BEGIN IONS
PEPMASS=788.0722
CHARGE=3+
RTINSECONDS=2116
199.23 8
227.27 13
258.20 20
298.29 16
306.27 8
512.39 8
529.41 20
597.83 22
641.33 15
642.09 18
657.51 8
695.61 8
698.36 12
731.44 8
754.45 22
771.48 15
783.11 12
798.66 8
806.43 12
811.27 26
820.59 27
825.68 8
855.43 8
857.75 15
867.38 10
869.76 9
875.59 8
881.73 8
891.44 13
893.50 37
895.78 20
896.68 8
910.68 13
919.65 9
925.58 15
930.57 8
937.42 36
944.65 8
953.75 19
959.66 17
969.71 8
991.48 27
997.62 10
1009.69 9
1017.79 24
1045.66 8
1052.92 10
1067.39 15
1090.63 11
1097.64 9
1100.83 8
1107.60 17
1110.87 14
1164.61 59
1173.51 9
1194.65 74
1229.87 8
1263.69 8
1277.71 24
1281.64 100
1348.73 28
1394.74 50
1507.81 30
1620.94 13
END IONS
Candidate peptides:
1. AADAGADGLLLISPYYNKPEQR, probability 99%
PTMs: none; Formula: C105H164N28O34; Theoretical neutral mass: 2361.1965 Da; Precursor mass error: -0.7 ppm; Explained intensity: 47%; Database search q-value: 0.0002; Order not fixed by the main ion series: G5-A6, D7-G8, P19-R22
Peak identities:
mz,ion
529.41,y4+
657.51,y5+
771.48,y6+
1097.64,y8+
1194.65,y9+
1281.64,y10+
641.33,y10++
1394.74,y11+
698.36,y11++
1507.81,y12+
1620.94,y13+
811.27,y13++
867.38,y14++
953.75,y16++
1017.79,y18++
1052.92,y19++
1110.87,y20++
258.20,b3+
855.43,b10+
1263.69,y10-H2O+
944.65,y16-H2O++
597.83,y9++ or y15+++
754.45,y12++ or y6-NH3+

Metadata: Sample details: run type: fraction series; organism: Candidatus Nanohaloarchaeum antarcticus with Halorubrum lacusprofundi (enrichment co-culture); material: cells (whole cell protein extract); extract: SDS-PAGE gel slice, in-gel trypsin digest; fraction: gel slice below 52 kDa. Peptides were generated by digestion with trypsin. Acquisition instrument: Orbitrap Fusion Lumos. MS2 resolution: low (0.5 m/z tolerance).